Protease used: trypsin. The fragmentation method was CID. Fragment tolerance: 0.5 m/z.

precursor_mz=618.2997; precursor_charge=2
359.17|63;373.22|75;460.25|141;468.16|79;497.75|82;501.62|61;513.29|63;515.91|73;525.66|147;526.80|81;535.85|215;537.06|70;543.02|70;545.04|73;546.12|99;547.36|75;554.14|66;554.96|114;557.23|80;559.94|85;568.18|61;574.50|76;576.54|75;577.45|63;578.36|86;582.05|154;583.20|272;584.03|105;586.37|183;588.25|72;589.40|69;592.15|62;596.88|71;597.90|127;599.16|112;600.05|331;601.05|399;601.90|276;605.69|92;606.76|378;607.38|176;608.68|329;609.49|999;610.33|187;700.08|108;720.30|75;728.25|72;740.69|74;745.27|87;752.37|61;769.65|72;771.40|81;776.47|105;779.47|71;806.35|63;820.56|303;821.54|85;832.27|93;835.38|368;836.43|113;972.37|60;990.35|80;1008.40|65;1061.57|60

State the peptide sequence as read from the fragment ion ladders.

Converting the precursor at m/z 618.2997 (2+) to neutral mass gives 1234.585 Da.

In the y series, reading runs from the C-terminus and begins at water plus a proton (19.018):
y(n) 359.17: +340.15 = an unassigned stretch
y(n) 460.25: +101.08 = T
y(n) 607.38: +147.13 = tentatively F, or M(+15.99)
y(n) 720.30: +112.92 = L/I
y(n) 835.38: +115.08 = D
From: last y ion; to: whole peptide (MH+); difference: 400.21 = an unassigned stretch

b-ion ladder, read starting at the N-terminus, from a single proton (1.007):
b(n) 776.47: +775.46 = an unassigned stretch
b(n) 990.35: +213.88 = possibly D + V, or L/I + T (order not shown)
b(n) 1061.57: +71.22 = A
Beyond the last b ion, up to the whole peptide (MH+, less water): 156.01 = R

Across the two ladders, b 990.35 to the complement of y 359.17: 112.92 = L/I

What the steps support is <gap 400.21>DL<gap 147.13>TLAR; they leave the rest open. I and L are not distinguished.

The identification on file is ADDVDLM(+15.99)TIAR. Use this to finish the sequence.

ADDV weighs 400.159, for the gap of 400.21.
M(+15.99) weighs 147.035, for the gap of 147.13.
The whole peptide comes to 1234.586 Da, against 1234.585 measured.

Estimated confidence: confident
Labelled peaks: y3 +IAR (359.17), y4 +T (460.25), y5 +M(+15.99) (607.38), y6 +L (720.30), y7 +D (835.38), b7 (776.47), b9 +TI (990.35), b10 +A (1061.57), b9-H2O (972.37), a4 (373.22), precursor-H2O(2+) (609.49), y7 isotope (836.43)